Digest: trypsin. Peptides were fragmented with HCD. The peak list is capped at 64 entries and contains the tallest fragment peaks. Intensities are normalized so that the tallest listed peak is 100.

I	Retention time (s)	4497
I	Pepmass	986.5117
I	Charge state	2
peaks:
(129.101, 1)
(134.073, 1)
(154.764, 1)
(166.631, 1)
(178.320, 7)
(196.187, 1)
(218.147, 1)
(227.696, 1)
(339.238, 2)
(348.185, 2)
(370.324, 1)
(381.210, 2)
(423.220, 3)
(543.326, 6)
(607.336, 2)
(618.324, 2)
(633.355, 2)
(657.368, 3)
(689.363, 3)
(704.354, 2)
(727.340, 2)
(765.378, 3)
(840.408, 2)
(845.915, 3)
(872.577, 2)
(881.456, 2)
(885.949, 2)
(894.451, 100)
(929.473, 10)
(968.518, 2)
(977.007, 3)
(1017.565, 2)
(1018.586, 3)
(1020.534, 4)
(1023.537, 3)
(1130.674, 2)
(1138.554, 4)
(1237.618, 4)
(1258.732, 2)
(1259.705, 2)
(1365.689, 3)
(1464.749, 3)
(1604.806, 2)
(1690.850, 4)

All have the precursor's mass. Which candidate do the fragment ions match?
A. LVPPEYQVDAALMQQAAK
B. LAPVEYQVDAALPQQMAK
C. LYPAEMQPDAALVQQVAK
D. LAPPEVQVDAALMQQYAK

Best fit: D
b and y ions that find a matching peak: 1 for A, 4 for B, 1 for C and 13 for D.

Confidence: 99%
Fragment assignments:
894.451  y16²⁺
1690.850  y15
1138.554  y10
1020.534  b10
1237.618  y11
1365.689  y12
1023.537  y9
423.220  internal PPEV
845.915  y15²⁺
1464.749  y13
881.456  y7
381.210  y3
885.949  y16-NH3²⁺
607.336  b6
218.147  y2
129.101  y1-H2O